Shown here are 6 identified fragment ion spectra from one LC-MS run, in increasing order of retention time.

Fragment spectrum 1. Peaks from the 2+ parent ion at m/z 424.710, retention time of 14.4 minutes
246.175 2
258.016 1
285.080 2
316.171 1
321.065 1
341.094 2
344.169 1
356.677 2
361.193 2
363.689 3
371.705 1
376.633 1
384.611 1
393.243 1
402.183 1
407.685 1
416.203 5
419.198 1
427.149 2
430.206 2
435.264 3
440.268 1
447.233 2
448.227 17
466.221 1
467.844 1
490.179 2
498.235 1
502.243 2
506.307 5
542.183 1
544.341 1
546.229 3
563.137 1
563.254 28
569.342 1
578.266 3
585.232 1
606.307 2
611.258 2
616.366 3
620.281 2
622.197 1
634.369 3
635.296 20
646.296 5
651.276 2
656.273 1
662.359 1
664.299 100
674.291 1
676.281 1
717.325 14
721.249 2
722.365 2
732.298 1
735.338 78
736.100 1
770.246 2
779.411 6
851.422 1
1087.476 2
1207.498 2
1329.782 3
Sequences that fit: {"LATDSWR": 0.99}
PTMs: none | Monoisotopic mass: 847.4188 Da | Bond coverage: 5 of 6 | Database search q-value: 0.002 | Residues whose order the peaks leave open: W6-R7
Fragment matches: 664.299: y5+, 735.338: y6+, 563.254: y4+, 448.227: y3+, 717.325: y6-H2O+, 646.296: y5-H2O+, 416.203: parent-NH3++, 546.229: y4-NH3+, 361.193: y2+, 344.169: y2-NH3+

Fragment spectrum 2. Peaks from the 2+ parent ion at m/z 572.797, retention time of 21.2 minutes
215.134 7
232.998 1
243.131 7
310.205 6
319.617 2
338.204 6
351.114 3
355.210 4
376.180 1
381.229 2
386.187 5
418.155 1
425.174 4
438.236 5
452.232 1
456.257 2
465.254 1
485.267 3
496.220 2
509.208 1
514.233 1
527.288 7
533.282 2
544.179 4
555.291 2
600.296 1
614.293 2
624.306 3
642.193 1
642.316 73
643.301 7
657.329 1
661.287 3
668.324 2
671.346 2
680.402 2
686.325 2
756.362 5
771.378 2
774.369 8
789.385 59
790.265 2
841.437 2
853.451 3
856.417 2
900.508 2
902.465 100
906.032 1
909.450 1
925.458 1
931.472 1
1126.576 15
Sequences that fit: {"ELLFDATHAK": 0.99}
PTMs: none | Monoisotopic mass: 1143.5924 Da | Bond coverage: 6 of 9 | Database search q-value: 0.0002 | Residues whose order the peaks leave open: E1-L2, H8-K10
Fragment matches: 902.465: y8+, 642.316: y6+, 789.385: y7+, 215.134: a2+, 243.131: b2+, 527.288: y5+, 338.204: b3-H2O+, 386.187: y7-H2O++, 438.236: y4-H2O+, 425.174: int. DATH, 355.210: y3+, 485.267: b4-H2O+, 624.306: y6-H2O+, 771.378: y7-H2O+, 456.257: y4+, 671.346: b6-H2O+, 909.450: b8-H2O+, 600.296: b5-H2O+

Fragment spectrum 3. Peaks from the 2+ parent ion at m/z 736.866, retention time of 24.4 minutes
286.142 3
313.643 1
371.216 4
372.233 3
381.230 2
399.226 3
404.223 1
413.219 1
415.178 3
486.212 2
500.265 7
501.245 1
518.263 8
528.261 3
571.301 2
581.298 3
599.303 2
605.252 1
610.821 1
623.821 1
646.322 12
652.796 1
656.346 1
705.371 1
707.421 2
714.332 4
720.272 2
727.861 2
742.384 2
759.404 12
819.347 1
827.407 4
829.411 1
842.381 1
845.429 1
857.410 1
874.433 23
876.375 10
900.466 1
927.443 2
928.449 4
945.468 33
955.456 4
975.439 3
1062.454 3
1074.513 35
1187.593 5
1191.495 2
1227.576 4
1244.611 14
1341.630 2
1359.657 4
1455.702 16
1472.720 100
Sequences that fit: {"IDGLEADLQNTQR": 0.99}
PTMs: none | Monoisotopic mass: 1471.7267 Da | Bond coverage: 10 of 12 | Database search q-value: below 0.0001 | Residues whose order the peaks leave open: T11-R13
Fragment matches: 1472.720: parent+, 1074.513: y9+, 945.468: y8+, 874.433: y7+, 1244.611: y11+, 759.404: y6+, 646.322: y5+, 518.263: y4+, 1187.593: y10+, 714.332: b7+, 827.407: b8+, 928.449: y8-NH3+, 955.456: b9+, 1359.657: y12+, 1227.576: y11-NH3+, 399.226: b4+, 528.261: b5+, 286.142: b3+, 581.298: b6-H2O+, 415.178: int. DGLE, 1341.630: y12-H2O+, 727.861: parent-H2O++, 742.384: y6-NH3+, 927.443: y8-H2O+, 571.301: a6+, 599.303: b6+, 501.245: y4-NH3+, 857.410: y7-NH3+, 404.223: y3+
Apparently also in the isolation window: AVLESVGVDADDER (2+), giving 500.265: b5+, 605.252: y5+, 720.272: y6+, 819.347: y7+

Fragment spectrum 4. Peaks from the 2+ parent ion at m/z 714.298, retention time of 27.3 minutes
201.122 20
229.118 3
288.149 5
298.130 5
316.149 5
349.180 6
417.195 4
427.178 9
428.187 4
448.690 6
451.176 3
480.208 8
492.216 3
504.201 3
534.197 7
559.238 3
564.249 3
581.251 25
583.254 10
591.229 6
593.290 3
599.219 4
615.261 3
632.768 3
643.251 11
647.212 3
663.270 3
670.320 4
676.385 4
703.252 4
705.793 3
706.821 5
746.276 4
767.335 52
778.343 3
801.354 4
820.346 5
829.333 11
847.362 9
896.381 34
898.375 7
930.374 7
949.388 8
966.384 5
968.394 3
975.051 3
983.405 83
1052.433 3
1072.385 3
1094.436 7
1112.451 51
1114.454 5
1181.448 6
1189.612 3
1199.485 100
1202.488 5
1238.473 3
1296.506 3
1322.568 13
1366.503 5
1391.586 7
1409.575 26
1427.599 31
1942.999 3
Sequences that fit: {"DLSESEWTMDSK": 0.99}
PTMs: none | Monoisotopic mass: 1426.5922 Da | Bond coverage: 7 of 11 | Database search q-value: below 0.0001 | Residues whose order the peaks leave open: D1-L2, M9-K12
Fragment matches: 1199.485: y10+, 983.405: y8+, 767.335: y6+, 1112.451: y9+, 896.381: y7+, 1427.599: parent+, 581.251: y5+, 201.122: a2+, 643.251: b6-H2O+, 829.333: b7-H2O+, 427.178: b4-H2O+, 847.362: b7+, 480.208: y4+, 930.374: b8-H2O+, 534.197: int. WTMD, 1094.436: y9-H2O+, 448.690: y7++, 966.384: y8-NH3+, 316.149: b3+, 417.195: int. LSES, 492.216: y8++, 705.793: parent-NH3++, 229.118: b2+

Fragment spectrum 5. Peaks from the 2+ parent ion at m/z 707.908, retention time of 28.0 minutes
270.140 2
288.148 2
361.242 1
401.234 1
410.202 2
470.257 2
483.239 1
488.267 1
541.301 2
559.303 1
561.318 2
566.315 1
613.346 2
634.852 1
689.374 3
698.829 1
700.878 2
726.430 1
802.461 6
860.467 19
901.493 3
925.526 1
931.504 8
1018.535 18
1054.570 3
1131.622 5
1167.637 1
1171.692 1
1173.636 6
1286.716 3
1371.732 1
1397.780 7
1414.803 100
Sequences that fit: {"KIEEIIQAELTK": 0.90}
PTMs: none | Monoisotopic mass: 1413.8079 Da | Bond coverage: 9 of 11 | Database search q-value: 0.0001 | Residues whose order the peaks leave open: E3-I5
Fragment matches: 1414.803: parent+, 1173.636: y10+, 802.461: y7+, 1054.570: b9+, 1286.716: y11+, 689.374: y6+, 613.346: b5+, 561.318: y5+, 726.430: b6+, 361.242: y3+, 634.852: b11++, 483.239: b4-NH3+, 925.526: b8+, 1167.637: b10+

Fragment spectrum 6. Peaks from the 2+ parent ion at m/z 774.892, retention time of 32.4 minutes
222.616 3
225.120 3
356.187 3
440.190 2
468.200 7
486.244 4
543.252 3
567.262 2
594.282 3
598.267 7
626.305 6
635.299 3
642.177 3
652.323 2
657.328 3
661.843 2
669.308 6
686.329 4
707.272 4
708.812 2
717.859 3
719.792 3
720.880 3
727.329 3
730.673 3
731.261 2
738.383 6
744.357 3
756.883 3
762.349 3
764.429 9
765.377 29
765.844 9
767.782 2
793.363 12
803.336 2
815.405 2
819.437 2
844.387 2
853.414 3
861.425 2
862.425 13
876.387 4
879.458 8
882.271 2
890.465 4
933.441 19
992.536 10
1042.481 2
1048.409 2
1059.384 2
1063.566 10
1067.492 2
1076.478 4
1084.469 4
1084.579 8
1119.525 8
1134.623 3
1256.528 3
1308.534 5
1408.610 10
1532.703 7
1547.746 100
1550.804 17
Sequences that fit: {"ELGDAALDNYIQVK": 0.90}
PTMs: none | Monoisotopic mass: 1547.7831 Da | Bond coverage: 5 of 13 | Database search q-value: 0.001 | Residues whose order the peaks leave open: E1-D4, N9-K14
Fragment matches: 862.425: y7-NH3+, 992.536: y8+, 1063.566: y9+, 764.429: y6+, 879.458: y7+, 468.200: b5-H2O+, 225.120: b2-H2O+, 1134.623: y10+, 652.323: b7-H2O+

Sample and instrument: Sample from Periconia digitata. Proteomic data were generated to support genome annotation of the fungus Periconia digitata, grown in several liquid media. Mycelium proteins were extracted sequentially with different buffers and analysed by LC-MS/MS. The sample: strain: Y3 (CNCM I-4278); material: mycelium. The enzyme used for digestion was trypsin. Note that the instrument was timsTOF Pro.